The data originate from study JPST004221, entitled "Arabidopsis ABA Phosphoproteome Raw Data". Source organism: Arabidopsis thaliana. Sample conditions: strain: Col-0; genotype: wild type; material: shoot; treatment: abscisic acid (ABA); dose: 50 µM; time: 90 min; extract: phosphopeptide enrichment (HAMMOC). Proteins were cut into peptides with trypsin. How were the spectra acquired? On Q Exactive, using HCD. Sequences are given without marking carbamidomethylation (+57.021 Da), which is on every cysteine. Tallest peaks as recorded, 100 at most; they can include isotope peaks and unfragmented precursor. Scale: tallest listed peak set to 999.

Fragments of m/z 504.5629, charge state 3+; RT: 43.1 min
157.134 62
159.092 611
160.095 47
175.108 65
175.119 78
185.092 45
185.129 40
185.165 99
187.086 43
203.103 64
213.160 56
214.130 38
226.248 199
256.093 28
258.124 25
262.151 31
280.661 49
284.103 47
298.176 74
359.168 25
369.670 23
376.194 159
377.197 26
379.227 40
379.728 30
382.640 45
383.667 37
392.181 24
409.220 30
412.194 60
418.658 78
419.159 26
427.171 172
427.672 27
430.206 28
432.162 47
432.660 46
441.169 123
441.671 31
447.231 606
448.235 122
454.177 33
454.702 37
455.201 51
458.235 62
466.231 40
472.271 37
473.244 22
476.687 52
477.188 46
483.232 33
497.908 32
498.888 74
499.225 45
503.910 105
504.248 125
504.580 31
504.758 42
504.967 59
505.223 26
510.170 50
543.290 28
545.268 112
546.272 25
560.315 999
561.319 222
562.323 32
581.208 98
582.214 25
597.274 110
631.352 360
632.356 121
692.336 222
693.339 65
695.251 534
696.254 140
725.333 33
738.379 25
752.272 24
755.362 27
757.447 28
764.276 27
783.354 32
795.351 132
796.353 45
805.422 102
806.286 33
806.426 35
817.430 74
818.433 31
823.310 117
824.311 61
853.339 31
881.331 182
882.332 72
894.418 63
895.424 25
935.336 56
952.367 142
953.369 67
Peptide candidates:
1) RGS[Phospho]EANWALANSR (prob. 99%)
Bonds covered: 10 of 12
What each peak is: y1 175.119 | y2 262.151 | y3 376.194 | y4 447.231 | y5 560.315 | y5++ 280.661 | y6 631.352 | y7 817.430 | y7++ 409.220 | b2 214.130 | b4 510.170 | b5 581.208 | b6 695.251 | b7 881.331 | b7++ 441.169 | b8 952.367 | b8++ 476.687 | y3-NH3 359.168 | y4-NH3 430.206 | y5-NH3 543.290 | b4-H3PO4 412.194 | b5-H3PO4 483.232 | b6-H3PO4 597.274 | b7-H3PO4 783.354 | b7-H3PO4++ 392.181 | b7-H2O++ 432.162 | b8-NH3 935.336 | a7 853.339 | p-NH3+++ 498.888 | int. AL-CO 157.134 | int. AL 185.129 | int. WA 258.124 | imm. W 159.092 | imm. W 13C 160.095 | y3 13C 377.197 | b7-H2O++ 13C 432.660 | b7++ 13C 441.671 | y4 13C 448.235 | b8++ 13C 477.188 | p-NH3+++ 13C 499.225 | y5 13C 561.319 | y5 13C2 562.323 | b5 13C 582.214 | y6 13C 632.356 | b6 13C 696.254 | y7 13C 818.433 | b7 13C 882.332 | b8 13C 953.369